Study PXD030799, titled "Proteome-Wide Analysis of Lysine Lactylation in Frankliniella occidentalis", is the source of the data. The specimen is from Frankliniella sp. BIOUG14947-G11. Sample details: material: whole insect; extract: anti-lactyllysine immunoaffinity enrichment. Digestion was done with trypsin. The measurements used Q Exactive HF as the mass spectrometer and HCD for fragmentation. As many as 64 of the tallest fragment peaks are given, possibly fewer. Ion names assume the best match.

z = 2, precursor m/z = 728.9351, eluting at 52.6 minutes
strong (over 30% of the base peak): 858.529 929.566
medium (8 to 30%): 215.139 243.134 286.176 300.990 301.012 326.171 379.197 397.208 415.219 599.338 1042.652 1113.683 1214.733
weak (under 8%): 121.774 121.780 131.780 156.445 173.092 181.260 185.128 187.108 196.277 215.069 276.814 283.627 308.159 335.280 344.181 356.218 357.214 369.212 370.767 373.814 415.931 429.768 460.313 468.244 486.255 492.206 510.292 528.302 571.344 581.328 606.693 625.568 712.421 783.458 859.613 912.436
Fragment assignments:
460.313 → y3 +K(+72.02)IK
858.529 → y7
429.768 → y7++
929.566 → y8 +A
1042.652 → y9 +L
1113.683 → y10 +A
1214.733 → y11 +T
243.134 → b2 +EI
344.181 → b3 +T
415.219 → b4 +A
528.302 → b5 +L
599.338 → b6 +A
326.171 → b3-H2O
397.208 → b4-H2O
510.292 → b5-H2O
581.328 → b6-H2O
215.139 → a2
571.344 → a6
173.092 → internal TA
185.128 → internal AL
286.176 → internal ITA
357.214 → internal TALA
369.212 → internal LAPS
712.421 → internal PSTIK(+72.02)I
Top candidate: EITALAPSTIK(+72.02)IK
Confidence in the match: 65%
Other contenders: EITALAPSTIKIK(+72.02) (confidence 25%)
Too few site-determining ions to place the modification firmly.
Precursor neutral mass: 1455.856 Da